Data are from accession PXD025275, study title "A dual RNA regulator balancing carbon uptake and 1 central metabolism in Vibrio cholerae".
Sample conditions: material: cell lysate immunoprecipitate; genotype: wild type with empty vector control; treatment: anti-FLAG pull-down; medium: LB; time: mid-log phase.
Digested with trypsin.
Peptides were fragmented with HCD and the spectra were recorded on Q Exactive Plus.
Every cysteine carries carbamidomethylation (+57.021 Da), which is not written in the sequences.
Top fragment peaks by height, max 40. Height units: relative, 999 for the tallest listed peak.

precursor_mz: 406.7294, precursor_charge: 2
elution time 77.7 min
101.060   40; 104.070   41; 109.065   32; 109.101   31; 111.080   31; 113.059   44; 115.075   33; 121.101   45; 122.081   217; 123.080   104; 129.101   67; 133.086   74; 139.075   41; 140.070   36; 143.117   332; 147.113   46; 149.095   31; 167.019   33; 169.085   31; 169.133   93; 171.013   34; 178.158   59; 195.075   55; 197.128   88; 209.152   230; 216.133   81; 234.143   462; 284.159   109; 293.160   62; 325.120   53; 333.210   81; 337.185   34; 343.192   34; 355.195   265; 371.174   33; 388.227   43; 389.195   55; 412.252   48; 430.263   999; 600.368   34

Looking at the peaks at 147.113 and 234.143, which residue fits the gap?
The match is serine (S): gap 87.030, residue mass 87.032.

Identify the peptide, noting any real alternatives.
#1 (pyro)-QTGIPVSK (confidence 0.99)

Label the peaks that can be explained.
  129.101 y1-H2O
  147.113 y1
  169.133 int. PV-CO
  195.075 b2-H2O
  197.128 int. PV
  216.133 y2-H2O
  234.143 y2
  284.159 int. PVS
  333.210 y3
  412.252 y4-H2O
  430.263 y4
  600.368 y6

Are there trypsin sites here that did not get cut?
None.

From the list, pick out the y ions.
y1, y2, y3, y4 and y6.

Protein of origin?
Chaperone protein ClpB (clpB, Q9KU18), residues 543 to 550.

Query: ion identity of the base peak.
m/z 430.263 is y4: the last 4 residues (PVSK), charge 1+.